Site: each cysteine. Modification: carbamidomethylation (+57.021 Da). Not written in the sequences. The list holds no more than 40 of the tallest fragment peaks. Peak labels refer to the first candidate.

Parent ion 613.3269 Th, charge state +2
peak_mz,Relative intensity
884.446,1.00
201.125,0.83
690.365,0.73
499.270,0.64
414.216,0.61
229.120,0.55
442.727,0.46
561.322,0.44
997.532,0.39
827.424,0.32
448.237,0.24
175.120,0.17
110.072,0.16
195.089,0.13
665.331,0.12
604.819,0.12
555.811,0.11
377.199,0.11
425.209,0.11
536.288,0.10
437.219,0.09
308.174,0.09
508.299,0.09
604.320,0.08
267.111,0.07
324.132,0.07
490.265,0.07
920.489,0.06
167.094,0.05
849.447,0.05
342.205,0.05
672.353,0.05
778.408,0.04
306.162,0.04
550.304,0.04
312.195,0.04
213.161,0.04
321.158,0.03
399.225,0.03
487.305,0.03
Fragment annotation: 175.12 [y1 +R]; 306.16 [y2 +M]; 377.20 [y3 +A]; 448.24 [y4 +A]; 561.32 [y5 +L]; 690.37 [y6 +E]; 827.42 [y7 +H]; 414.22 [y7^2+]; 884.45 [y8 +G]; 442.73 [y8^2+]; 997.53 [y9 +L]; 499.27 [y9^2+]; 555.81 [y10^2+ +I]; 229.12 [b2 +DI]; 342.21 [b3 +L]; 399.23 [b4 +G]; 536.29 [b5 +H]; 665.33 [b6 +E]; 778.41 [b7 +L]; 849.45 [b8 +A]; 920.49 [b9 +A]; 672.35 [y6-H2O]; 490.27 [y9-H2O^2+]; 201.13 [a2]; 604.32 [parent-H2O^2+]; 604.82 [parent-NH3^2+]; 167.09 [internal GH-CO]; 195.09 [internal GH]; 267.11 [internal HE]; 308.17 [internal LGH]; 324.13 [internal GHE]; 437.22 [internal LGHE]; 110.07 [imm. H]
Candidate sequences:
1. DILGHELAAMR [very strong]
Modifications: none; Elemental formula: C52H88N16O16S; Monoisotopic mass: 1224.6285 Da; Matched intensity: 95%; Backbone bonds with an ion: 10 of 10; Organism: Homo sapiens; Residues the ladder does not order: none

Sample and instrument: organism=Homo sapiens. Peptides were produced with trypsin as the protease. Fragmentation = HCD.